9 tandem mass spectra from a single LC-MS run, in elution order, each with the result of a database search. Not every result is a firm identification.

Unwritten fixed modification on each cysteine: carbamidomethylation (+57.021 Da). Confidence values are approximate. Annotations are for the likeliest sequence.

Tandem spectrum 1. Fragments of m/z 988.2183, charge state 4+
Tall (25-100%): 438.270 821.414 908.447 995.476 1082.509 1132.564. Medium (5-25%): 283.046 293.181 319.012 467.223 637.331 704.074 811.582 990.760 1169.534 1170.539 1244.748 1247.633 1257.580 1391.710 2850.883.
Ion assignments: y3 = 467.223 | y5 = 637.331 | y7 = 821.414 | y8 = 908.447 | y9 = 995.476 | y10 = 1082.509 | y11 = 1169.534 | b11 = 1132.564 | y11 isotope = 1170.539
Peptide call: LTGQDYKPGTAPPISSSSAPSTTTSSSSSSSSSPSGLYER
Chance of being right: 60%
Could also be: another sequence or form (40%)

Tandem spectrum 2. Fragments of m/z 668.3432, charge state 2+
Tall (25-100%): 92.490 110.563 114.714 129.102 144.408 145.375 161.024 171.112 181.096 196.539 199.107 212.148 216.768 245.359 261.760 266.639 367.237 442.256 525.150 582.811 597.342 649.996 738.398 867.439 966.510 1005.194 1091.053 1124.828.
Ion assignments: y6 = 738.398 | y7 = 867.439 | y8 = 966.510 | y10++ = 582.811 | y1-H2O = 129.102
Peptide call: GNPTVEVDLYTK
Chance of being right: 90%
PTMs: none | Theoretical neutral mass: 1334.6718 Da | Precursor error: +0.0 ppm | Protein: phosphopyruvate hydratase (ENO1, A0A671TM03) | Stretches of unproven order: G1-N2, P3-T4, V7-K12

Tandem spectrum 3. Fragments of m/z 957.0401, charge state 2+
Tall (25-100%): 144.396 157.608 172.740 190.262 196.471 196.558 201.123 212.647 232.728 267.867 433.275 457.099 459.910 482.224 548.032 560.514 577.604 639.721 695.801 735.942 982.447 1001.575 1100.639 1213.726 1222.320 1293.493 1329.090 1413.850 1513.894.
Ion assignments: y4 = 433.275 | y10 = 1001.575 | y11 = 1100.639 | y12 = 1213.726 | y14 = 1413.850 | b5-H2O = 482.224 | a2 = 201.123
Peptide call: EVGDVSILVNNAGIVTGKK
Chance of being right: 90%
PTMs: none | Theoretical neutral mass: 1912.0629 Da | Precursor error: +1.4 ppm | Protein: Short chain dehydrogenase/reductase family 16C, member 5a (SDR16C5, A0A671UCR4) | Stretches of unproven order: E1-V5, S6-I7, N10-V15, T16-K19

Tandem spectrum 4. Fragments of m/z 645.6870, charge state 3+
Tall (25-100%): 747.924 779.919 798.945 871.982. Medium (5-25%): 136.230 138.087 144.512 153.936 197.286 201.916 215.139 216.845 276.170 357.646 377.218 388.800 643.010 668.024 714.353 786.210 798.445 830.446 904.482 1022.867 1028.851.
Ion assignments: y14++ = 779.919 | b2 = 276.170 | b3 = 377.218 | b7 = 830.446 | y14-CH4SO++ = 747.924 | b6-NH3 = 714.353 | b16-H2O++ = 871.982
Peptide call: KFTPQEVAM[Oxidation]ATVTALRR
Chance of being right: 60%
Could also be: another sequence or form (40%)

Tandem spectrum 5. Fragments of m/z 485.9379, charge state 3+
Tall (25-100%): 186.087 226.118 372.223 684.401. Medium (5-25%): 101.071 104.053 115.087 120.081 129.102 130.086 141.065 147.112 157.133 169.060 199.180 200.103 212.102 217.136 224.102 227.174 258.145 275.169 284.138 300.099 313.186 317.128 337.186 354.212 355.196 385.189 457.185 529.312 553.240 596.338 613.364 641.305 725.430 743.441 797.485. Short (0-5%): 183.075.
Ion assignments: y1 = 147.112 | y2 = 275.169 | y3 = 372.223 | y5 = 613.364 | y6 = 684.401 | y7 = 797.485 | b2 = 186.087 | b3 = 317.128 | y1-H2O = 129.102 | y1-NH3 = 130.086 | y2-NH3 = 258.145 | y3-H2O = 354.212 | y3-NH3 = 355.196 | y5-NH3 = 596.338 | b2-NH3 = 169.060 | b3-NH3 = 300.099 | b7-H2O = 641.305 | internal-AQ = 200.103 | internal-PQ = 226.118 | internal-LAQ = 313.186 | immonium Q = 101.071 | immonium M = 104.053
Peptide call: ANMIASALAQIPQK
Chance of being right: 99%
PTMs: none | Theoretical neutral mass: 1454.7915 Da | Precursor error: +0.2 ppm | Stretches of unproven order: A1-N2, I4-A7, Q10-I11

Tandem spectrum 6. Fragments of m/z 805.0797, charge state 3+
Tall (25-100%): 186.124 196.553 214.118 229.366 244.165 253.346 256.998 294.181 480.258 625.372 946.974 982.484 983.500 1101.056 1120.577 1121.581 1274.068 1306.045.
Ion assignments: y2 = 294.181 | y3 = 480.258 | y16++ = 946.974 | y17++ = 982.484 | b2 = 214.118 | a2 = 186.124
Peptide call: NVVHASDSVEGAQREIQLWFK
Chance of being right: 90%
PTMs: none | Theoretical neutral mass: 2412.2186 Da | Precursor error: -0.6 ppm | Protein: Nucleoside diphosphate kinase (NME4, A0A671W9T0) | Stretches of unproven order: N1-V2, V3-H4, S6-L18, F20-K21

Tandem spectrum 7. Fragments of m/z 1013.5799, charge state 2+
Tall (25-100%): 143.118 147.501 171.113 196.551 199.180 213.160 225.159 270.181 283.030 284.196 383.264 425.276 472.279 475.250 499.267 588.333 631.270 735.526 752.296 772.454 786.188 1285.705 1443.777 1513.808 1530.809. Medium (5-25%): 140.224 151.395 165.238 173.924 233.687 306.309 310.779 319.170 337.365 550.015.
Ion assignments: y4 = 475.250 | y5 = 588.333 | y7 = 772.454 | y12 = 1285.705 | y14 = 1443.777 | y15 = 1530.809 | b2 = 171.113 | b3 = 270.181 | b4 = 383.264 | a2 = 143.118 | internal-VL = 213.160 | internal-AVL = 284.196
Peptide call: VAVLISGTGTNLQALIEQAK
Chance of being right: 90%
PTMs: none | Theoretical neutral mass: 2025.1470 Da | Precursor error: -0.9 ppm | Protein: Trifunctional purine biosynthetic protein adenosine-3 (GART, A0A671XRT1) | Stretches of unproven order: V1-A2, G7-T8, G9-Q13, A14-L15, E17-K20

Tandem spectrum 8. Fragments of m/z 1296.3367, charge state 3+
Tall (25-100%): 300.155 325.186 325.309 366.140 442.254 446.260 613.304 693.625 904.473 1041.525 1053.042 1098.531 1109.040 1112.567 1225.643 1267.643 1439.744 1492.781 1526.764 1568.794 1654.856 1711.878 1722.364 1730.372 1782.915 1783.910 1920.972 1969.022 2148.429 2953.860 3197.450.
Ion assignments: y4 = 446.260 | y9 = 904.473 | y10 = 1041.525 | y16 = 1654.856 | y17 = 1711.878 | y18 = 1782.915 | y33++ = 1730.372 | b3 = 300.155 | b10 = 1112.567 | b11 = 1225.643 | b19++ = 1053.042 | b30-H2O++ = 1568.794 | internal-PNL = 325.186 | y18 isotope = 1783.910
Peptide call: DAIKPNLMQTLEGNPVFVHAGPFANIAHGNSSILADK
Chance of being right: 90%
PTMs: none | Theoretical neutral mass: 3885.9836 Da | Precursor error: +1.2 ppm | Protein: C-1-tetrahydrofolate synthase, cytoplasmic (MTHFD1, A0A671XDP8) | Stretches of unproven order: D1-I3, P5-T10, E12-H19, P22-A27, G29-I33, L34-K37

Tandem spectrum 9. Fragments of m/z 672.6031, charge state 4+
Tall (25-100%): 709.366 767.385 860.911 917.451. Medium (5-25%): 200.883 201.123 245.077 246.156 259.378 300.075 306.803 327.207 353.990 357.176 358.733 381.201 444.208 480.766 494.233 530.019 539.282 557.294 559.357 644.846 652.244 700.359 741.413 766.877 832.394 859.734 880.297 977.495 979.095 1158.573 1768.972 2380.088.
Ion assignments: y2 = 246.156 | y5 = 559.357 | y11++ = 644.846 | y12++ = 709.366 | y13++ = 766.877 | y14++ = 832.394 | y15++ = 860.911 | y16++ = 917.451 | b2 = 201.123 | b4 = 444.208 | b5 = 557.294 | b7 = 741.413 | y10-NH3 = 1158.573 | y12-H2O++ = 700.359 | b5-H2O = 539.282 | internal-DE = 245.077 | internal-LQD = 357.176
Peptide call: SLQDIIAILGMDELSEEDRLTVAR
Chance of being right: 99%
PTMs: none | Theoretical neutral mass: 2686.3847 Da | Precursor error: -0.5 ppm | Stretches of unproven order: S1-L2, Q3-D4, I6-A7, L14-R19, L20-V22, A23-R24

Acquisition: This one is from Sparus aurata. Label-free shotgun proteomics of gilthead seabream liver to characterise the hepatic stress response. Three separate trials (overcrowding, repeated net handling with air exposure, and hypoxia) each compared a control group with a challenged group in triplicate tanks, with two fish sampled per tank. Recorded for this sample: material: liver; trial: overcrowding; time: 54 days. The protease used was trypsin. Instrument for these spectra: Q Exactive.